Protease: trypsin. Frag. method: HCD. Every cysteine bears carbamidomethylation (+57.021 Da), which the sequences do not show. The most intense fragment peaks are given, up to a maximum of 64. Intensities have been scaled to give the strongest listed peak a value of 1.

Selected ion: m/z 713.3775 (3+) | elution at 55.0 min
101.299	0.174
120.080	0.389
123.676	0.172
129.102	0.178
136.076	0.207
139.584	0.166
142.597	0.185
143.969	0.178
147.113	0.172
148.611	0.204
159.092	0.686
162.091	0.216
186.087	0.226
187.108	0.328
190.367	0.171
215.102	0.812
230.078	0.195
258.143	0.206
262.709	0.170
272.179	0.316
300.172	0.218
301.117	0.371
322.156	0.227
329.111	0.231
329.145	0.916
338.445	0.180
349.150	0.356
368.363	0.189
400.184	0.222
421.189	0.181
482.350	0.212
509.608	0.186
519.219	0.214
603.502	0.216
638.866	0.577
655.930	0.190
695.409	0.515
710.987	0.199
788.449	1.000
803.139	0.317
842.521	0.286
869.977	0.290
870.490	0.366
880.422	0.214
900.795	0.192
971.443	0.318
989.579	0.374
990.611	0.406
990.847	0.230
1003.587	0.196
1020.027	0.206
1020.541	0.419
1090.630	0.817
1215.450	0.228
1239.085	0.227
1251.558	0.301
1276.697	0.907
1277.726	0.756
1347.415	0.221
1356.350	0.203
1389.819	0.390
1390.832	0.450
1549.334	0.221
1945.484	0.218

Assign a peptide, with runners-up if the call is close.
VDNAYWLWTFQGRLLQK, probability 99%

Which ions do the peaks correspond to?
immonium F 120.080
y1-H2O+ 129.102
immonium Y 136.076
y1+ 147.113
immonium W 159.092
int. NA 186.087
a2+ 187.108
b2+ 215.102
int. DN 230.078
y2-NH3+ 258.143
int. WL 300.172
int. DNA 301.117
b3+ 329.145
int. NAY 349.150
b4+ 400.184
int. AYW 421.189
y10++ 638.866
y11++ 695.409
y12++ 788.449
y7+ 842.521
y13++ 869.977
y8+ 989.579
y16++ 1020.027
y9+ 1090.630
y10+ 1276.697
y11+ 1389.819
y11+ isotope 1390.832

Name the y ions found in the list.
y1, y7, y8, y9, y10, y11, y12, y13 and y16.

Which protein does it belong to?
Eukaryotic translation initiation factor 3 subunit B (EIF3B, P55884), residues 677 to 693.

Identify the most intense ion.
m/z: 788.449 | Ion: y12++ | Description: the last 12 residues (WLWTFQGRLLQK), charge 2+

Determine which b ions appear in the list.
b2, b3 and b4.